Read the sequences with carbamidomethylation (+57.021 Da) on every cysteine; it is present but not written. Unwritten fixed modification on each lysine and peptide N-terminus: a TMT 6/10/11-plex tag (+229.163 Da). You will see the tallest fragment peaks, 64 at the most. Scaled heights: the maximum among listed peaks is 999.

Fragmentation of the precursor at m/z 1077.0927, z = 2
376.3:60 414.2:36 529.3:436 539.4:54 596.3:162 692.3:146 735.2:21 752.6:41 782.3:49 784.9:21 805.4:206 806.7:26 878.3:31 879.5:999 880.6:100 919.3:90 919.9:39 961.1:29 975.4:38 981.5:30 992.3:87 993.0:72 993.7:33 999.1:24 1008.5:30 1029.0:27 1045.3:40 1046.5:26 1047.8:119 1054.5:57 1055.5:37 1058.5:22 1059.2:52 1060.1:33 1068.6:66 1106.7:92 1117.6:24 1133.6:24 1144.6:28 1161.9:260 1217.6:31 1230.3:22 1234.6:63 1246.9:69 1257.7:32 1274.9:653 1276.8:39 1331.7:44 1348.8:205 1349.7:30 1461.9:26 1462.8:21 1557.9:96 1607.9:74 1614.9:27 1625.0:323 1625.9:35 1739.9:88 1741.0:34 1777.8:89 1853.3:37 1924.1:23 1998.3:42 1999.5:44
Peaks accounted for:
y1 376.3
y2 539.4
y3 596.3
y4 782.3
y5 879.5
y6 992.3
y7 1106.7
y8 1234.6
y9 1348.8
y10 1461.9
y11 1625.0
y12 1739.9
b2 414.2
b3 529.3
b4 692.3
b5 805.4
b6 919.3
b7 1047.8
b8 1161.9
b9 1274.9
b11 1557.9
b12 1614.9
b13 1777.8
y6-NH3 975.4
y8-NH3 1217.6
y9-NH3 1331.7
y11-NH3 1607.9
b8-NH3 1144.6
b9-NH3 1257.7
a8 1133.6
y5 M+1 880.6
y9 M+1 1349.7
y10 M+1 1462.8
y11 M+1 1625.9
y12 M+1 1741.0
Proposed sequence: AIDYINQNLPWGYK (prob. 99%)
Modifications: only the fixed ones
Elemental formula: C96[13C]8H155N21[15N]2O26
Calculated monoisotopic mass: 2152.1723 Da
Precursor error: -0.7 ppm
Share of listed intensity explained: 82%
Cleavages seen: 12 of 13
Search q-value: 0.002
Protein: Alpha-2-HS-glycoprotein (AHSG, P02765)
Residues: 44-57
Neutral mass: 2152.171 Da
Termini: one end was not made by the enzyme

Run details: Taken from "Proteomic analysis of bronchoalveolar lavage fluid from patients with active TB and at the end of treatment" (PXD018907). The biological material was derived from Homo sapiens. Exploratory study of the host proteome in bronchoalveolar lavage fluid supernatant from tuberculosis patients, comparing active pretreatment TB cases with clinically cured patients at the end of standard 6-month therapy (one of whom later relapsed). All ten patient samples were multiplexed in a single TMT 10-plex set and fractionated into 10 fractions before LC-MS. The peptides result from digestion with trypsin. Acquired on Orbitrap Fusion Lumos with CID. Fragment m/z values are accurate only to about 0.5.